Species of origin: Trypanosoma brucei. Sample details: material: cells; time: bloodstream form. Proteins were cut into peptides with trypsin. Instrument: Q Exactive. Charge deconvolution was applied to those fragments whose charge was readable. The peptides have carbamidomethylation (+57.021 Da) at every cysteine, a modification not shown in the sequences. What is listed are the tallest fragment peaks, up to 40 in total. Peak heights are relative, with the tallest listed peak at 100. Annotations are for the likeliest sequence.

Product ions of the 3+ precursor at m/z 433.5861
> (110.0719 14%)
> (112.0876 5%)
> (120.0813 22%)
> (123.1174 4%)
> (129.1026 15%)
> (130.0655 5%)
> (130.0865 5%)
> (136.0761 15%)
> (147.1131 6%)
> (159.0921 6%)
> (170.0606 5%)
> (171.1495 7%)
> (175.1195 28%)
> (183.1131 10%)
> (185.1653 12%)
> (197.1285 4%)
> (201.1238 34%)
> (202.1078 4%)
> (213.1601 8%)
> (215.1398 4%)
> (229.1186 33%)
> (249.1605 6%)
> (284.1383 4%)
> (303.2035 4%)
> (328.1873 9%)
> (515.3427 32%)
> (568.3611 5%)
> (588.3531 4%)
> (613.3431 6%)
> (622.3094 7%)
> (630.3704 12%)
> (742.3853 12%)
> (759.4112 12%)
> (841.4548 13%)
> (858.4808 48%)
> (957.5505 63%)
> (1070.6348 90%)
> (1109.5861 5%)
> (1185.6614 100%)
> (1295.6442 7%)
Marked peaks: 175.1195: y1, 515.3427: y4, 630.3704: y5, 759.4112: y6, 858.4808: y7, 957.5505: y8, 1070.6348: y9, 1185.6614: y10, 229.1186: b2, 613.3431: y5-17, 742.3853: y6-17, 841.4548: y7-17, 201.1238: a2, 185.1653: internal IV-28, 213.1601: internal IV, 328.1873: internal DIV, 112.0876: R-17 immonium
First choice: IDIVVEDALRR
ID confidence: almost certain
Elemental formula: C56H99N17O18
Monoisotopic mass: 1297.7354 Da
Precursor error: +0.8 ppm
Bond coverage: 8 of 10
Neutral mass: 1297.736 Da
Residues the ladder does not order: A8-R10